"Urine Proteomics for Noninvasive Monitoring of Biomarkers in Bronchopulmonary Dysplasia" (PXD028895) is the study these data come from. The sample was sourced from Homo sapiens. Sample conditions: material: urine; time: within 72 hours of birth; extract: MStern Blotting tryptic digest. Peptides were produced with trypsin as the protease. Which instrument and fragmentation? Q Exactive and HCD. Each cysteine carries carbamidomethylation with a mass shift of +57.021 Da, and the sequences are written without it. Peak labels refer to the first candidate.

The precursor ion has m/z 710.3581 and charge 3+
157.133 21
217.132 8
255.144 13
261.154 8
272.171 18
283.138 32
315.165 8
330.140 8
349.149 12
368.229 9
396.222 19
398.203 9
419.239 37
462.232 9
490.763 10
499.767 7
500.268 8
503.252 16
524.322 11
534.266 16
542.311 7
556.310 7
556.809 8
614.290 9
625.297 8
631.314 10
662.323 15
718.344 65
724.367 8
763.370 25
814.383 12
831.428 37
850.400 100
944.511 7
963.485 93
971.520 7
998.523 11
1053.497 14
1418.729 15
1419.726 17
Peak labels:
m/z 255.14: y2-NH3
m/z 272.17: y2
m/z 315.17: int. SNL
m/z 330.14: int. GTNG
m/z 349.15: b3
m/z 419.24: y3
m/z 462.23: b4
m/z 534.27: y4
m/z 625.30: b5
m/z 662.32: y5
m/z 724.37: b6
m/z 763.37: y6
m/z 850.40: y7
m/z 963.49: y8
m/z 1053.50: b10
Best match: FSNLYVGTNGIISTQDFPR (confidence 0.99)
Calculated mass: 2128.0589 Da | Mass error: -3.0 ppm | Intensity explained: 51% | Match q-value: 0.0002